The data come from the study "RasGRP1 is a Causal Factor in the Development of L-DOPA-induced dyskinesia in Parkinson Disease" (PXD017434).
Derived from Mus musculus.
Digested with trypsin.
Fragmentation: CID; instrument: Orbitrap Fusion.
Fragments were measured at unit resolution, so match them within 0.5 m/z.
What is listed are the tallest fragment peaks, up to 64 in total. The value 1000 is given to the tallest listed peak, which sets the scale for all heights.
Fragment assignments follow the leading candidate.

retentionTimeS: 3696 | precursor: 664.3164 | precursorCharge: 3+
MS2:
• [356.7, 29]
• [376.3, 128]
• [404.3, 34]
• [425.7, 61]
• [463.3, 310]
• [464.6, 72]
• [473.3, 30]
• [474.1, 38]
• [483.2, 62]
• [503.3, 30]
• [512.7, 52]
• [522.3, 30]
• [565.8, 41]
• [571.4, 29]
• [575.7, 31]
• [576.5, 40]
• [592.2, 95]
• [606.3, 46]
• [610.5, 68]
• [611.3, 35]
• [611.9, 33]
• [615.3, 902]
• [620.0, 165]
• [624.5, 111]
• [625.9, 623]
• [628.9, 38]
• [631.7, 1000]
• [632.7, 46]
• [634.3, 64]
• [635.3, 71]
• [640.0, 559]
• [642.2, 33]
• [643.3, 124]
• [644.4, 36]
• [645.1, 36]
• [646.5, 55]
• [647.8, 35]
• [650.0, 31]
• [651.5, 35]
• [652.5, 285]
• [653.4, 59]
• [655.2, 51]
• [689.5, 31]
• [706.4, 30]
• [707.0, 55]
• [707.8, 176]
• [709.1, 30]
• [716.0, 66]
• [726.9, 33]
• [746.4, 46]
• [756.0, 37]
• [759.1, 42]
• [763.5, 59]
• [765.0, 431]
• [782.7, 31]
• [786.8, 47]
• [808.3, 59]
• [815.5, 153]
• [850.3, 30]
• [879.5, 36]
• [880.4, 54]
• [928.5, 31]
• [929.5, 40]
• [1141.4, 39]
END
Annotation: 376.3 is y1 +K(tmt), 463.3 is y2 +S, 592.2 is y3 +E, 706.4 is y4 +N, 763.5 is y5 +G, 850.3 is y6 +S, 404.3 is b2 +(tmt)-SS, 1141.4 is b9, 765.0 is b13 2+, 815.5 is b7-H3PO4, 928.5 is b8-H3PO4, 522.3 is b9-H3PO4 2+, 473.3 is a3, 631.7 is prec-H3PO4 3+
Assignment: (tmt)-SSPSTGS(ph)LDSGNESK(tmt)
ID confidence: very low, 35%
Alternative assignments: (tmt)-SSPST(ph)GSLDSGNESK(tmt) - very low, 20%; (tmt)-SSPS(ph)TGSLDSGNESK(tmt) - very low, 20%; (tmt)-SS(ph)PSTGSLDSGNESK(tmt) - very low, 20%
Taxon: Mus musculus